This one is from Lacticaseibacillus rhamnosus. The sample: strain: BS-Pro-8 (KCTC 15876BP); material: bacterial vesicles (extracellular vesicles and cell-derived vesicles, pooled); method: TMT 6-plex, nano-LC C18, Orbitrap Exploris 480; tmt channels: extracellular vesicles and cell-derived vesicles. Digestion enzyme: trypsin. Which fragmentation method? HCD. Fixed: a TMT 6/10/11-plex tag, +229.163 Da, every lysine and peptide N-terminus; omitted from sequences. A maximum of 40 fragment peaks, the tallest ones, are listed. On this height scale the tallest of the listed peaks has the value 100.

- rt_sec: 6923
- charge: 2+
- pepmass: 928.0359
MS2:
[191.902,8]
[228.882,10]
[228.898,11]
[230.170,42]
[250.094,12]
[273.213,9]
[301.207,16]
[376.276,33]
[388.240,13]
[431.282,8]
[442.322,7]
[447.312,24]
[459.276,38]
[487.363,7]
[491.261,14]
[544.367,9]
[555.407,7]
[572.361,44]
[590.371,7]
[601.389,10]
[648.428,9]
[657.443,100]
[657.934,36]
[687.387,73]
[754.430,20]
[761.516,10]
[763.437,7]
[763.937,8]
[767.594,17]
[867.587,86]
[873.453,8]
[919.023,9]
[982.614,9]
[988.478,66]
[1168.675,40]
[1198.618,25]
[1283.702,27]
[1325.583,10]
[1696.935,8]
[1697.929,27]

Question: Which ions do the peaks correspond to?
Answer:
376.276  y1 +K
447.312  y2 +A
867.587  y6
982.614  y7 +D
1168.675  y9 +GE
1283.702  y10 +N(deam)
301.207  b1 +A
388.240  b2 +S
459.276  b3 +A
572.361  b4 +I
687.387  b5 +N(deam)
873.453  b7 +GE
988.478  b8 +D
1198.618  b10 +PL
273.213  a1
431.282  a3
544.367  a4
919.023  precursor-18^2
230.170  tag ion

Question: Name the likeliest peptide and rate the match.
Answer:
- ASAIN(deam)GEDPLPLAK | 99%

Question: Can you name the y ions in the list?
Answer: y1, y2, y6, y7, y9 and y10.

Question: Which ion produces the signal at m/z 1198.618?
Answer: The ion b10 gives the peak at m/z 1198.618; it corresponds to the first 10 residues (ASAINGEDPL), charge 1+.

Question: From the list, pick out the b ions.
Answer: b1, b2, b3, b4, b5, b7, b8 and b10.